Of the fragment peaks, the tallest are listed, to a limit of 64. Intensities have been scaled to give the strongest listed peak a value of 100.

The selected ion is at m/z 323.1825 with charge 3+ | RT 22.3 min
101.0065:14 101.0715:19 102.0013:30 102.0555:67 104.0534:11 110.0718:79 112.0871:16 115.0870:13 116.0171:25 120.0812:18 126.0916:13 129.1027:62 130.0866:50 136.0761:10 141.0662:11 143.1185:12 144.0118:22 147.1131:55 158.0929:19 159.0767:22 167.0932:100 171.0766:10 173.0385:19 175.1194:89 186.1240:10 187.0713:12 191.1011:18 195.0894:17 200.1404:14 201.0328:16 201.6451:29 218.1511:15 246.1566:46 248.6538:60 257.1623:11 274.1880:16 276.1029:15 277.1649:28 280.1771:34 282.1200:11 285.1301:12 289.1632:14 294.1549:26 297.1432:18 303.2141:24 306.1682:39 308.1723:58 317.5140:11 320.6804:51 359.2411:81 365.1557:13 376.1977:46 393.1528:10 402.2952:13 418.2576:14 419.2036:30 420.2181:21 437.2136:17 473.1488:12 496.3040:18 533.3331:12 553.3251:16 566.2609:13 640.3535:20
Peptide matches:
* H[Carbamidomethyl]IEEVRK - 80%
* [Carbamidomethyl]-HIEEVRK - 10%
The doubt is over which residue is modified.
Peak assignments (best match):
mz,ion
147.1131,y1
303.2141,y2
201.6451,y3²⁺
308.1723,b2
437.2136,b3
566.2609,b4
129.1027,y1-H2O
130.0866,y1-NH3
257.1623,y4-H2O²⁺
419.2036,b3-H2O
167.0932,a1
280.1771,a2
102.0555,immonium E
110.0718,immonium H
112.0871,immonium R-NH3

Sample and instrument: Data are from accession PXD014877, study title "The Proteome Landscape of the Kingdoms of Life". Recorded for this sample: organism: Gallus gallus; fraction: high-pH fraction 7. Digestion enzyme: trypsin. The mass spectrometer used was Q Exactive, with HCD as the fragmentation method.